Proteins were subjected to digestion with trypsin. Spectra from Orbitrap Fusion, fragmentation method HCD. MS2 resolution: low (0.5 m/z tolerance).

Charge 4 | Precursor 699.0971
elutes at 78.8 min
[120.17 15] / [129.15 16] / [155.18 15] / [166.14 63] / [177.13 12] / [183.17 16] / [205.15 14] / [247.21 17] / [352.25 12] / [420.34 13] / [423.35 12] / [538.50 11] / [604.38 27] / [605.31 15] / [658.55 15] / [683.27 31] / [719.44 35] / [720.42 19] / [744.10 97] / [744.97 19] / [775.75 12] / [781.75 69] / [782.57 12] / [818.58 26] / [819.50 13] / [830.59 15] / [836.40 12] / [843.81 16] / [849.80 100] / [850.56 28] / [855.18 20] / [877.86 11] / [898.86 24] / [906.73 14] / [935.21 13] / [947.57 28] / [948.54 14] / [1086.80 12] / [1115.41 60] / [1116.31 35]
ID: VM(ox)GFIGGTSDRPAPISDKEVDAIMNR as its M+1 isotope, probability 85%; else anything else, probability 15%
PTMs: oxidation on M2 | Molecular formula: C118H194N34O40S2 | Theoretical neutral mass: 2791.3633 Da | Bond coverage: 13 of 25 | Observed mass: 2792.359 Da (M+1 peak) | Residues whose order the peaks leave open: G7-D10, R11-D17, A22-I23, M24-R26
Fragment ions:
[120.17 15] F immonium / [129.15 16] ? / [155.18 15] ? / [166.14 63] ? / [177.13 12] ? / [183.17 16] ? / [205.15 14] ? / [247.21 17] b2 / [352.25 12] ? / [420.34 13] y3 / [423.35 12] ? / [538.50 11] y9++ / [604.38 27] y5 / [605.31 15] ? / [658.55 15] ? / [683.27 31] ? / [719.44 35] y6 / [720.42 19] y6 isotope / [744.10 97] y21+++ / [744.97 19] ? / [775.75 12] ? / [781.75 69] y22+++ / [782.57 12] ? / [818.58 26] y7 / [819.50 13] y7 isotope / [830.59 15] y23+++ / [836.40 12] ? / [843.81 16] ? / [849.80 100] y24+++ / [850.56 28] ? / [855.18 20] ? / [877.86 11] ? / [898.86 24] y25+++ / [906.73 14] y16++ / [935.21 13] ? / [947.57 28] y8 / [948.54 14] y8 isotope / [1086.80 12] y20++ / [1115.41 60] y21++ / [1116.31 35] ?